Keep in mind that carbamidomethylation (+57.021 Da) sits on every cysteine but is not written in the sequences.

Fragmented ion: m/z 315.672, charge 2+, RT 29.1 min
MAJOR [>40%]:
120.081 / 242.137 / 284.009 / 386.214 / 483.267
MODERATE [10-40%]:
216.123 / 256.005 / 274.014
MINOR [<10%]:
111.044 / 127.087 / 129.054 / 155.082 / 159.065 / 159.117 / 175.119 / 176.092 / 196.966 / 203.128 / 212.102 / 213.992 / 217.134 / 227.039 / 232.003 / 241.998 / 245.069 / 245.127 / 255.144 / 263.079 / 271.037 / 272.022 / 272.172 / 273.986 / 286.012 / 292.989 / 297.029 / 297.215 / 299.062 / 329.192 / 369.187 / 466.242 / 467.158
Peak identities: y1 +R 175.12, y2 +P 272.17, y3 +G 329.19, y4 +G 386.21, y5 +P 483.27, y5++ 242.14, b2 +FP 245.13, y2-NH3 255.14, y4-NH3 369.19, y5-NH3 466.24, a2 217.13, internal PG-CO 127.09, internal PG 155.08, internal PGG 212.10, imm. F 120.08
ID: FPGGPR
Estimated confidence: very strong, 99%
Elemental formula: C29H43N9O7 | Intensity explained: 59% | Bond coverage: 5 of 5 | Order not fixed by the main ion series: none

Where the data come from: Material from Homo sapiens was analysed. Digestion enzyme: trypsin. Fragment ions were generated by HCD.